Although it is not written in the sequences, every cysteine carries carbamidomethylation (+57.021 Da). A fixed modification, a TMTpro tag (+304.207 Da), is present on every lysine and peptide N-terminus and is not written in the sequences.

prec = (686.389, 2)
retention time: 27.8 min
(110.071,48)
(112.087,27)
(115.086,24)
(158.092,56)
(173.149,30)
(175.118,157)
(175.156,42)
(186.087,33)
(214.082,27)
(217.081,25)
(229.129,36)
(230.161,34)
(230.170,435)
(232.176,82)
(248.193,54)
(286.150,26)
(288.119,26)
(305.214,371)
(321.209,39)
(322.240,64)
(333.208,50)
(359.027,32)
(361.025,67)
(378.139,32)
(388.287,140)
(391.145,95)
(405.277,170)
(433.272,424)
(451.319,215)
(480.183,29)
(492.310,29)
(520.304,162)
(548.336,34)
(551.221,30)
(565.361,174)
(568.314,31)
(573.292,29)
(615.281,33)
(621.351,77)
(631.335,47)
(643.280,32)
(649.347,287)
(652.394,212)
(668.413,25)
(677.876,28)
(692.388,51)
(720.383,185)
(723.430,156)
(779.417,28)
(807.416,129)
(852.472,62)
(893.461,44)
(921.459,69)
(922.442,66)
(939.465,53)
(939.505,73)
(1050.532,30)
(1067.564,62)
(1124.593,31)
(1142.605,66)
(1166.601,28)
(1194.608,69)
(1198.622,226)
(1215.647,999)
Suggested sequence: QSEASNK
Est. probability: 99%
Molecular formula: C45[13C]14H100N12[15N]4O20
Monoisotopic mass: 1370.7651 Da
Explained intensity: 47%
Protein's organism: Mus musculus
Precursor neutral mass: 1370.763 Da
Order not shown by the fragments: none
Peak labels:
288.119	SEA internal
305.214	intact tag
405.277	a1
433.272	b1
451.319	y1
492.310	a2
520.304	b2
548.336	y2-NH3
565.361	y2
621.351	a3
631.335	b3-H2O
649.347	b3
652.394	y3
677.876	p-NH3²⁺
692.388	a4
720.383	b4
723.430	y4
779.417	a5
807.416	b5
852.472	y5
893.461	a6
921.459	b6
939.505	y6

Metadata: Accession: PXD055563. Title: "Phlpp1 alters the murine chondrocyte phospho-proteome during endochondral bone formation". Organism of origin: Mus musculus. The protease used was trypsin. The instrument used was Orbitrap Fusion Lumos.